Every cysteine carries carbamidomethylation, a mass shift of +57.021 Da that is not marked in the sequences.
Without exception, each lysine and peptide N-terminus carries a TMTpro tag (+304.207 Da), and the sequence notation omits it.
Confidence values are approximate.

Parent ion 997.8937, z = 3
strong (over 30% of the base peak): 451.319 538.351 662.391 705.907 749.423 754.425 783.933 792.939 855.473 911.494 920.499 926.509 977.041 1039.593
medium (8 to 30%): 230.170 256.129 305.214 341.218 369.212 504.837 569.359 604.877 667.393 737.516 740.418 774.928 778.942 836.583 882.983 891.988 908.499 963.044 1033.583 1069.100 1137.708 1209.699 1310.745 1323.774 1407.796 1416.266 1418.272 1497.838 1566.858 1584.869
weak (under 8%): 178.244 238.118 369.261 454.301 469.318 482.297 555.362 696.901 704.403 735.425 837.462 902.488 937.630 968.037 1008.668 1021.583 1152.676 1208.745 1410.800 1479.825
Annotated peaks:
y1 451.319
y2 538.351
y3 667.393
y4 754.425
y5 855.473
y6 926.509
y7 1039.593
y8 1152.676
y9 1209.699
y10 1310.745
y11 1407.796
y11 2+ 704.403
b1 737.516
b1 2+ 369.261
b2 836.583
b3 937.630
b3 2+ 469.318
b4 1008.668
b4 2+ 504.837
b5 1137.708
b5 2+ 569.359
b6 1208.745
b6 2+ 604.877
b7 1323.774
b7 2+ 662.391
b8 1410.800
b8 2+ 705.907
b9 1497.838
b9 2+ 749.423
b10 1584.869
b10 2+ 792.939
b12 2+ 891.988
b13 2+ 920.499
b14 2+ 977.041
b15 2+ 1033.583
b16 2+ 1069.100
y5-H2O 837.462
y6-H2O 908.499
y7-H2O 1021.583
b8-H2O 2+ 696.901
b9-H2O 1479.825
b9-H2O 2+ 740.418
b10-H2O 1566.858
b10-H2O 2+ 783.933
b12-H2O 2+ 882.983
b13-H2O 2+ 911.494
b14-H2O 2+ 968.037
PTG-H2O internal 238.118
PTG internal 256.129
PTGI internal 369.212
PTGIL internal 482.297
cleaved tag 305.214
Interpretation: KVTAEADSSSPTGILATSESK - 99%
Molecular formula: C110[13C]21H222N26[15N]6O45
Mass error: -0.0 ppm
Matched intensity: 91%
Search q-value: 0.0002
Organism: Homo sapiens
Precursor neutral mass: 2990.659 Da

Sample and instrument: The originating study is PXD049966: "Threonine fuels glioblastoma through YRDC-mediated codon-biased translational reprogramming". Origin (species): Homo sapiens. Sample conditions: strain: GSC456; material: glioblastoma stem cells; health: glioblastoma; fraction: 04. The protease here was trypsin. MS/MS on Orbitrap Fusion Lumos, fragmentation by HCD.